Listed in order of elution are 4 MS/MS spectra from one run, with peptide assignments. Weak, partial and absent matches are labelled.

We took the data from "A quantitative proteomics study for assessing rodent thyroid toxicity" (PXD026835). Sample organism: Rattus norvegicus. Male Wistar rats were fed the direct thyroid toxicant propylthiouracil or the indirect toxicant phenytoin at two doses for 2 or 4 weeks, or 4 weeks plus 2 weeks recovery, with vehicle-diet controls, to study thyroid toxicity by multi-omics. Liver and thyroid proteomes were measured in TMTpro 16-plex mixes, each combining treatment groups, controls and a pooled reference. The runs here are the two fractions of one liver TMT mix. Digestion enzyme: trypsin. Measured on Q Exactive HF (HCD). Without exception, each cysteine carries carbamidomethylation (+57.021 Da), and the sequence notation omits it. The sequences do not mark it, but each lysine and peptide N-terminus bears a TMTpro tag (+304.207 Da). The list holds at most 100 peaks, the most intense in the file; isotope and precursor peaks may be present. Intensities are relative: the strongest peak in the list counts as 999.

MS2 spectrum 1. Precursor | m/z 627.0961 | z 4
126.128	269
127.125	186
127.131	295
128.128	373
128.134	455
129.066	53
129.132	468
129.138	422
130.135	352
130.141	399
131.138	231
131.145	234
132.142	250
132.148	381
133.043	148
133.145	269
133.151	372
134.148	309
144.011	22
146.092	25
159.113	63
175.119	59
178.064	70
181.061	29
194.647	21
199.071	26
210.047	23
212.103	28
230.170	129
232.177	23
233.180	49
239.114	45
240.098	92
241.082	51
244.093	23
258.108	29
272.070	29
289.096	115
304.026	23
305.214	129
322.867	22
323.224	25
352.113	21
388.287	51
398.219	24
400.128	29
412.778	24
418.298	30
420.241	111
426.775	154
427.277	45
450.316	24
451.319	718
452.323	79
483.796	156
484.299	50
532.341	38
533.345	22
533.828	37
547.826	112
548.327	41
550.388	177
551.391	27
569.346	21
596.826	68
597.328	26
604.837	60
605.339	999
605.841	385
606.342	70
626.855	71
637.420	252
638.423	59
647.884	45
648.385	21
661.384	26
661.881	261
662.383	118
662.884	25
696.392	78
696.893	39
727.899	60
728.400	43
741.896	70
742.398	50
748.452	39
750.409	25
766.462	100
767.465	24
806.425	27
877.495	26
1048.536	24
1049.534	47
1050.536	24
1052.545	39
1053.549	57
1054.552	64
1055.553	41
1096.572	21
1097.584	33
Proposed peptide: DKNQDLCQQESVK isolated at M+1
Confidence in the match: very high
Monoisotopic mass: 2503.3522 Da | Matched intensity: 84% | Protein's organism: Rattus norvegicus
Fragment annotation: 126.128 tag reporter | 127.125 tag reporter | 127.131 tag reporter | 128.128 tag reporter | 128.134 tag reporter | 129.132 tag reporter | 129.138 tag reporter | 130.135 tag reporter | 130.141 tag reporter | 131.138 tag reporter | 131.145 tag reporter | 132.142 tag reporter | 132.148 tag reporter | 133.043 imm C(cam) | 133.145 tag reporter | 133.151 tag reporter | 134.148 tag reporter | 240.098 int. QE-H2O | 244.093 int. QD | 258.108 int. QE | 289.096 int. CQ | 305.214 intact tag | 420.241 b1 | 426.775 b2^2 | 427.277 b2^2 M+1 | 451.319 y1 | 452.323 y1 M+1 | 483.796 b3^2 | 484.299 b3^2 M+1 | 547.826 b4^2 | 548.327 b4^2 M+1 | 550.388 y2 | 551.391 y2 M+1 | 596.826 b5-NH3^2 | 597.328 b5-NH3^2 M+1 | 605.339 b5^2 | 605.841 b5^2 M+1 | 606.342 b5^2 M+2 | 637.420 y3 | 638.423 y3 M+1 | 661.881 b6^2 | 662.383 b6^2 M+1 | 662.884 b6^2 M+2 | 741.896 b7^2 | 742.398 b7^2 M+1 | 748.452 y4-H2O | 766.462 y4 | 767.465 y4 M+1 | 877.495 y5-NH3

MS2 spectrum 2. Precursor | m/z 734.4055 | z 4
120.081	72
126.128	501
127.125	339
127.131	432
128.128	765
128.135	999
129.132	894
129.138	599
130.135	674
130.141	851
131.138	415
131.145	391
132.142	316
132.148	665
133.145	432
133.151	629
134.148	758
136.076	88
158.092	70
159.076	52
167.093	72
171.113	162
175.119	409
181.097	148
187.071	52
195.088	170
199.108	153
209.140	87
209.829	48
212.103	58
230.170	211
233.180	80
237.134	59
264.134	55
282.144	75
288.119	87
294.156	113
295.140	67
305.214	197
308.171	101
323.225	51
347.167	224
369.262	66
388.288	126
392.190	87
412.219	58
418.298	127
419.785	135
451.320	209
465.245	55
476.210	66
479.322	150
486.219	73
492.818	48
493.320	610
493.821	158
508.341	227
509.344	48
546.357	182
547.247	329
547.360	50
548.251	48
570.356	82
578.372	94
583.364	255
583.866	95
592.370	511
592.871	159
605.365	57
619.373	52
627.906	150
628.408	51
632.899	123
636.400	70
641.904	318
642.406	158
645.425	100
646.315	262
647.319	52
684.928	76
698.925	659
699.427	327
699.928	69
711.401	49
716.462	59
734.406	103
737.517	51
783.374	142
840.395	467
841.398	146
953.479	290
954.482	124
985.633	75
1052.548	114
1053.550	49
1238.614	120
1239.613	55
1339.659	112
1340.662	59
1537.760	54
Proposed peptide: KTFPTVNPTTGEVIGHVAEGDR isolated at M+1
Confidence in the match: very high
Monoisotopic mass: 2932.5904 Da | Matched intensity: 87% | Protein's organism: Rattus norvegicus
Fragment annotation: 120.081 imm F | 126.128 tag reporter | 127.125 tag reporter | 127.131 tag reporter | 128.128 tag reporter | 128.135 tag reporter | 129.132 tag reporter | 129.138 tag reporter | 130.135 tag reporter | 130.141 tag reporter | 131.138 tag reporter | 131.145 tag reporter | 132.142 tag reporter | 132.148 tag reporter | 133.145 tag reporter | 133.151 tag reporter | 134.148 tag reporter | 158.092 y1-NH3 | 159.076 int. TG | 167.093 int. GH-CO | 171.113 int. IG | 175.119 y1 | 181.097 int. PT-H2O | 187.071 int. GE | 195.088 int. GH | 199.108 int. PT | 209.140 int. HV-CO | 212.103 int. NP | 237.134 int. HV | 288.119 int. TGE | 294.156 int. GHV | 305.214 intact tag | 308.171 int. IGH | 347.167 y3 | 369.262 b1^2 | 392.190 y7^2 | 412.219 int. PTVN | 419.785 b2^2 | 476.210 y4 | 486.219 int. PTTGE | 493.320 b3^2 | 493.821 b3^2 M+1 | 547.247 y5 | 548.251 y5 M+1 | 583.364 b5-H2O^2 | 583.866 b5-H2O^2 M+1 | 592.370 b5^2 | 592.871 b5^2 M+1 | 632.899 b6-H2O^2 | 641.904 b6^2 | 642.406 b6^2 M+1 | 646.315 y6 | 647.319 y6 M+1 | 698.925 b7^2 | 699.427 b7^2 M+1 | 699.928 b7^2 M+2 | 737.517 b1 | 783.374 y7 | 840.395 y8 | 841.398 y8 M+1 | 953.479 y9 | 954.482 y9 M+1 | 985.633 b3 | 1052.548 y10 | 1053.550 y10 M+1 | 1238.614 y12 | 1239.613 y12 M+1 | 1339.659 y13 | 1340.662 y13 M+1 | 1537.760 y15

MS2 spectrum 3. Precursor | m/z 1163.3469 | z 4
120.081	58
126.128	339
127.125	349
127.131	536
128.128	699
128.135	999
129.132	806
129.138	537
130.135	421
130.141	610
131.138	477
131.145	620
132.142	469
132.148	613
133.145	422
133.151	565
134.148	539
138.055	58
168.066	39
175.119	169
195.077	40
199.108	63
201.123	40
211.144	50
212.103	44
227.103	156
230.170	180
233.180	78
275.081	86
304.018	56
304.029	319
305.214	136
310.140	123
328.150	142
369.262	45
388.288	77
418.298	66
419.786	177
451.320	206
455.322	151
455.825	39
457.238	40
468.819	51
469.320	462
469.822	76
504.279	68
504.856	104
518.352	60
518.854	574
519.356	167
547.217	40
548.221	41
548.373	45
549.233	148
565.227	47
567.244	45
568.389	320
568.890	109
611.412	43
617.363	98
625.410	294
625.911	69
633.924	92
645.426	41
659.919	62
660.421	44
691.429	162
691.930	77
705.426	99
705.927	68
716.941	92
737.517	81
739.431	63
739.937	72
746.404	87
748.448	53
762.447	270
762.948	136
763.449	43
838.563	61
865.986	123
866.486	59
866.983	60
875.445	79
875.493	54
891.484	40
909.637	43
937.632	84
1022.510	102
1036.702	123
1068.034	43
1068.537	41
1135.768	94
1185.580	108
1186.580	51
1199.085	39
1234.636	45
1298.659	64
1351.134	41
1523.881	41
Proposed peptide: KTVVVNCNPETVSTDFDECDKLYFEELSLER isolated at M+1
Confidence in the match: very high
Monoisotopic mass: 4648.3498 Da | Matched intensity: 83% | Protein's organism: Rattus norvegicus
Fragment annotation: 120.081 imm F | 126.128 tag reporter | 127.125 tag reporter | 127.131 tag reporter | 128.128 tag reporter | 128.135 tag reporter | 129.132 tag reporter | 129.138 tag reporter | 130.135 tag reporter | 130.141 tag reporter | 131.138 tag reporter | 131.145 tag reporter | 132.142 tag reporter | 132.148 tag reporter | 133.145 tag reporter | 133.151 tag reporter | 134.148 tag reporter | 175.119 y1 | 199.108 int. PE-CO | 201.123 int. TV | 212.103 int. NP | 227.103 int. PE | 275.081 int. NC | 305.214 intact tag | 310.140 int. PET-H2O | 328.150 int. PET | 369.262 b1^2 | 419.786 b2^2 | 469.320 b3^2 | 469.822 b3^2 M+1 | 504.279 y4 | 518.854 b4^2 | 519.356 b4^2 M+1 | 568.389 b5^2 | 568.890 b5^2 M+1 | 617.363 y5 | 625.410 b6^2 | 625.911 b6^2 M+1 | 705.426 b7^2 | 705.927 b7^2 M+1 | 737.517 b1 | 746.404 y6 | 762.447 b8^2 | 762.948 b8^2 M+1 | 763.449 b8^2 M+2 | 838.563 b2 | 865.986 y11^2 | 866.486 y11^2 M+1 | 866.983 y11^2 M+2 | 875.445 y7 | 875.493 b10^2 | 909.637 a3 | 937.632 b3 | 1022.510 y8 | 1036.702 b4 | 1068.034 y14^2 | 1068.537 y14^2 M+1 | 1135.768 b5 | 1185.580 y9 | 1186.580 y9 M+1 | 1199.085 y16^2 | 1298.659 y10 | 1523.881 b8

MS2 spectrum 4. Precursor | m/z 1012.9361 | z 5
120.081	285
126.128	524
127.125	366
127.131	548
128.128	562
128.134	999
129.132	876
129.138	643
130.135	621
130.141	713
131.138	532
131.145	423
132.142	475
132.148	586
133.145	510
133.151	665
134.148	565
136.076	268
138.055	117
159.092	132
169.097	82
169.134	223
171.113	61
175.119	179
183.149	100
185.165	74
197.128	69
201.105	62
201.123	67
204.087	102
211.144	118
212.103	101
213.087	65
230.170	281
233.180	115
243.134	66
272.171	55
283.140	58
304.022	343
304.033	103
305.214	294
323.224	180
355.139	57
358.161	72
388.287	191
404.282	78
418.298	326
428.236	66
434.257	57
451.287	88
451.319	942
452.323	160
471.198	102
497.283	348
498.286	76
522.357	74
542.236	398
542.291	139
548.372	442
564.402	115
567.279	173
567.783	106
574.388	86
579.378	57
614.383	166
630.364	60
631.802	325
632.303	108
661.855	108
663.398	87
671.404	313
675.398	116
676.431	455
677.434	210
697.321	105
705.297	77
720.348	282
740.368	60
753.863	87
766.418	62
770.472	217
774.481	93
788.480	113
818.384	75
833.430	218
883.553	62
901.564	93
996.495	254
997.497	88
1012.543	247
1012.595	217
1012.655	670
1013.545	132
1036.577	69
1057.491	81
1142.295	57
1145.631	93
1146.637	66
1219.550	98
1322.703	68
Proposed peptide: EGNDLYHEMIESGVINLKDATSKVALVYGQMNEPPGAR isolated at M+2
Confidence in the match: moderate
Lower-ranked matches: EGNDLYHEMIESGVIN[+0.9840]LKDATSKVALVYGQMNEPPGAR isolated at M+1 - very low
Deamidation and a 13C precursor both add about 1 Da.
Fragment annotation (best match): 126.128 tag reporter | 127.125 tag reporter | 127.131 tag reporter | 128.128 tag reporter | 128.134 tag reporter | 129.132 tag reporter | 129.138 tag reporter | 130.135 tag reporter | 130.141 tag reporter | 131.138 tag reporter | 131.145 tag reporter | 132.142 tag reporter | 132.148 tag reporter | 133.145 tag reporter | 133.151 tag reporter | 134.148 tag reporter | 136.076 imm Y | 175.119 y1 | 305.214 intact tag | 434.257 b1 | 497.283 y5 | 498.286 y5 M+1 | 567.279 b7^2 | 567.783 b7^2 M+1 | 631.802 b8^2 | 632.303 b8^2 M+1 | 697.321 b9^2 | 720.348 b4 | 740.368 y7 | 753.863 b10^2 | 818.384 b11^2 | 833.430 b5 | 996.495 b6 | 997.497 b6 M+1 | 1219.550 y11